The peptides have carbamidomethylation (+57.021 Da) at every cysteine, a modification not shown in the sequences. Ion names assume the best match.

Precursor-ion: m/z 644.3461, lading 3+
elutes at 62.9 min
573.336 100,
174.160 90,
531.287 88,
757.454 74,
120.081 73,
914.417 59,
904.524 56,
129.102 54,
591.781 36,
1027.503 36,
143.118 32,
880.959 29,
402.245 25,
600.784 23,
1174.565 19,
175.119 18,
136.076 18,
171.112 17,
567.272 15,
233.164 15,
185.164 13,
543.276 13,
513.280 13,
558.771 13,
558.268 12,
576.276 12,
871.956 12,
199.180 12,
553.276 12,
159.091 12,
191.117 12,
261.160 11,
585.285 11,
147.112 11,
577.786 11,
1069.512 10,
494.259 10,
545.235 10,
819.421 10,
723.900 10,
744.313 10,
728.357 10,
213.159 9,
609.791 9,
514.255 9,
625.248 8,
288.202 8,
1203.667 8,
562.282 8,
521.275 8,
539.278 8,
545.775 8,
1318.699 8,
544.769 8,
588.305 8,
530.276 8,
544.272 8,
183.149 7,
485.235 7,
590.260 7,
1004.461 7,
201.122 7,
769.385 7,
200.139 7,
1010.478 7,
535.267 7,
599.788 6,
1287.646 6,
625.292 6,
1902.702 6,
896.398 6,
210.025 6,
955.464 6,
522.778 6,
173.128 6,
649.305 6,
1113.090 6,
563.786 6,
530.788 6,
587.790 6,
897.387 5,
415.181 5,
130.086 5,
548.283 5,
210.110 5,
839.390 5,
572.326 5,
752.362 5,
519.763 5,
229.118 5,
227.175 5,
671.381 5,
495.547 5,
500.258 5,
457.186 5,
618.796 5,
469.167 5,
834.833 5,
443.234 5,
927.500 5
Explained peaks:
  175.119 y1 +R
  288.202 y2 +L
  402.245 y3 +N
  531.287 y4 +E
  757.454 y6 +LL
  904.524 y7 +F
  1203.667 y10 +GEI
  1318.699 y11 +D
  723.900 y12^2 +K
  880.959 y15^2 +ENA
  171.112 b2 +AV
  485.235 b5 +ENA
  728.357 b7 +KD
  914.417 b9 +GE
  1027.503 b10 +I
  514.255 b10^2
  1174.565 b11 +F
  587.790 b11^2
  1287.646 b12 +L
  513.280 y4-H2O
  871.956 y15-H2O^2
  897.387 b9-NH3
  1010.478 b10-NH3
  143.118 a2
  199.180 internal LL-CO
  200.139 internal AK
  201.122 internal VE-CO
  227.175 internal LL
  229.118 internal VE
  233.164 internal IF-CO
  261.160 internal IF
  415.181 internal DGEI
  120.081 imm(F)
Leading candidate: AVENAKDGEIFLLENLR (prob. 99%)
Share of listed intensity explained: 47%
Protein: Phosphoglycerate kinase (PGK1, P46273)
Observed mass: 1930.016 Da
Residues whose order the peaks leave open: A1-V2, E3-A5, G8-E9

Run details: The sample was prepared from Candida albicans. Conditions of this sample: strain: SC5314; material: biofilm-derived extracellular vesicles; medium: RPMI 1640 with HEPES; time: 48 h biofilm growth. Peptides were produced with trypsin as the protease. The experiment used Q Exactive HF as its mass spectrometer.